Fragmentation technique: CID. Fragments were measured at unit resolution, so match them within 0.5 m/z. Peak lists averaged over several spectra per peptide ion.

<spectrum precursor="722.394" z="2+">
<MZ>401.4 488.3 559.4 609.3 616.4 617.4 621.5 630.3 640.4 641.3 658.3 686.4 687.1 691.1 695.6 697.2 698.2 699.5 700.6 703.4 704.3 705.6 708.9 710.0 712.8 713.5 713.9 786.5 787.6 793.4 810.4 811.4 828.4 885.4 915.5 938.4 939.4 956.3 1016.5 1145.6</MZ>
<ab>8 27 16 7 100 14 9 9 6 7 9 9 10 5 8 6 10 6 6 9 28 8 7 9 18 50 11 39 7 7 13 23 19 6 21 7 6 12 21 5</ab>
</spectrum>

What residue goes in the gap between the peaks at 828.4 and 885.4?
That is a gap of 57.0, so it matches glycine (G) (residue mass 57.0).

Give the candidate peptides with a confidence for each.
1. IANETEGIGASILR	firm

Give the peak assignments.
616.4 (y6+); 713.5 (p-H2O++); 786.5 (y8+); 488.3 (y4+); 811.4 (b8-NH3+); 915.5 (y9+); 1016.5 (y10+); 828.4 (b8+); 559.4 (y5+); 617.4 (y6+ isotope); 810.4 (b8-H2O+); 698.2 (b7-NH3+); 621.5 (y12-H2O++); 658.3 (b6+); 630.3 (a6+ or y12++); 401.4 (y3+); 938.4 (b10-H2O+); 787.6 (y8+ isotope); 641.3 (b6-NH3+); 885.4 (b9+); 640.4 (b6-H2O+); 697.2 (b7-H2O+); 1145.6 (y11+)

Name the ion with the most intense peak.
m/z 616.4, ion y6+, the last 6 residues (GASILR), charge 1+.

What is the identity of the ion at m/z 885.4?
m/z 885.4 is b9+: the first 9 residues (IANETEGIG), charge 1+.

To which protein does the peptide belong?
Vesicle transport v-SNARE protein vti1 (vti1, P78768), residues 137 to 150.